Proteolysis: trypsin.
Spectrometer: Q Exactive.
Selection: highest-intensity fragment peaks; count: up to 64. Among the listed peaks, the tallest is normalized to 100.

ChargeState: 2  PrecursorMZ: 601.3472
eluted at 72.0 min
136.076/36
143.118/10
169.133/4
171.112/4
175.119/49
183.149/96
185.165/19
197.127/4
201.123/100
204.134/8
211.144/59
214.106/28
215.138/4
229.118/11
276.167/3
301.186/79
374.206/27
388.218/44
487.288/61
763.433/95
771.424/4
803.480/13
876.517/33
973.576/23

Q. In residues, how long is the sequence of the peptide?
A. The peptide has 11 residues.

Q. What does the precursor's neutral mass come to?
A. 1200.680 Da = 2 × (m/z − 1.00728).

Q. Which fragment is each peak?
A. y2 +GK at 204.134, y3 +P at 301.186, y4 +S at 388.218, y5 +V at 487.288, y7 +YI at 763.433, y8 +L at 876.517, y9 +P at 973.576, b2 +DL at 229.118, a2 at 201.123, int LP-CO at 183.149, int LP at 211.144, int PLY at 374.206, imm. Y at 136.076

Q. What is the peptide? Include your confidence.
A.
1) DLPLYIVSPGK [secure, 99%]

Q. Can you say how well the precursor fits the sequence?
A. From the calculated m/z, 601.3450, an error of +3.7 ppm follows.

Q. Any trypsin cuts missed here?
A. The peptide contains none.

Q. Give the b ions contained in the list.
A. b2.

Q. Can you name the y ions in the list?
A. y2, y3, y4, y5, y7, y8 and y9.